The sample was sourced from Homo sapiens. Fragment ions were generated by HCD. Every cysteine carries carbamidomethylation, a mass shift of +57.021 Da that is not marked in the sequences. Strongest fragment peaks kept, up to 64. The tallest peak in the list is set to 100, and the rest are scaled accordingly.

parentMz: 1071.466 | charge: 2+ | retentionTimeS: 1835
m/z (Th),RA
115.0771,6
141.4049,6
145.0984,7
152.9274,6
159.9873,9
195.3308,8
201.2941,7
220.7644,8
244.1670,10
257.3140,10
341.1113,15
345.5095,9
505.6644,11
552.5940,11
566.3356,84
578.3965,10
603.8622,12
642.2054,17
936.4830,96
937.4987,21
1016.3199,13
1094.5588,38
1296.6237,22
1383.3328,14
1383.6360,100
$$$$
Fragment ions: 244.1670 -> y2+ +PK, 566.3356 -> y6+, 936.4830 -> y10+, 1094.5588 -> y12+ +SA, 1296.6237 -> y14+ +SD, 1383.6360 -> y15+ +S, 341.1113 -> b4-H2O+, 642.2054 -> b7-H2O+
First choice: GEGDGEDVSSDSAPDSAPGPAPK, fairly confident, 90%
Mods: none; Formula: C86H132N24O40; Theoretical neutral mass: 2140.9033 Da; Backbone bonds with an ion: 6 of 22; Source protein: E3 ubiquitin-protein ligase RING1 (RING1, Q06587); Position in protein: 179-201; Order taken from the database: G1-V8, S10-D11, S12-A13, P14-A17, P18-A21, P22-K23